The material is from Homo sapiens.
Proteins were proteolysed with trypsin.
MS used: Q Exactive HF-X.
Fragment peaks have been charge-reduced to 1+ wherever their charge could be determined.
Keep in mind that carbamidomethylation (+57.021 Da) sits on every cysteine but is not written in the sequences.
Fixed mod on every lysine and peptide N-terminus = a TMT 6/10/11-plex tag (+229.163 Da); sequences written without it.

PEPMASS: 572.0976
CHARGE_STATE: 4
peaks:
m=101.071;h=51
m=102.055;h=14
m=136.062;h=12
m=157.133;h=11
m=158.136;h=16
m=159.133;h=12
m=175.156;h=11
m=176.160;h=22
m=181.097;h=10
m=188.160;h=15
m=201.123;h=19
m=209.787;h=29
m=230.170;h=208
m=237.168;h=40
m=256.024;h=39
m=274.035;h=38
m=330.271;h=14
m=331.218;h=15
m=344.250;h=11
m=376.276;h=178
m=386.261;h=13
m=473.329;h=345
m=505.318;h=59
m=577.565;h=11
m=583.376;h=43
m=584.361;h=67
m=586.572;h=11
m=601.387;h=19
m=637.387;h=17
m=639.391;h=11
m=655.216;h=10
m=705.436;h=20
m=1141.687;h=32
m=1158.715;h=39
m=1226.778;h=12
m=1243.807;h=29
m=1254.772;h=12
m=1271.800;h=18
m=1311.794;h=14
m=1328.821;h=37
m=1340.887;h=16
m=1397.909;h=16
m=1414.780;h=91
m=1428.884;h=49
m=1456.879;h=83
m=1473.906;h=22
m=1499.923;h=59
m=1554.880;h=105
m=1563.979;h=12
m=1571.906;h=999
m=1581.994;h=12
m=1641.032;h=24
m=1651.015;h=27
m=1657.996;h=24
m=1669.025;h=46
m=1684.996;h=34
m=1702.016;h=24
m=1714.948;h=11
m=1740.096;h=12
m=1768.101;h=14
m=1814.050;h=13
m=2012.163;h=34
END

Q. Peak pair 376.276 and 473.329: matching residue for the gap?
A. For a gap of 97.053, the match is proline (P), with residue mass 97.053.

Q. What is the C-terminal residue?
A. Lysine (K)

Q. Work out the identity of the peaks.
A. 376.276 -> y1; 473.329 -> y2; 237.168 -> y2^2; 601.387 -> y3; 1158.715 -> b6; 1271.800 -> b7; 1328.821 -> b8; 1456.879 -> b9; 1571.906 -> b10; 1684.996 -> b11; 583.376 -> y3-H2O; 584.361 -> y3-NH3; 1141.687 -> b6-NH3; 1254.772 -> b7-NH3; 1311.794 -> b8-NH3; 1554.880 -> b10-NH3; 1243.807 -> a7; 1428.884 -> a9; 101.071 -> imm Q; 230.170 -> whole tag

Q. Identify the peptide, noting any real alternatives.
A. RPKNFGIGQDIQPK
Assignment confidence: almost certain

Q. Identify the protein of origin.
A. Large ribosomal subunit protein eL8 (RPL7A, P62424), residues 35 to 48.

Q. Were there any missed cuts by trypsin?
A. n = 1; after K3.

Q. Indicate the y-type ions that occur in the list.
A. y1, y2 and y3.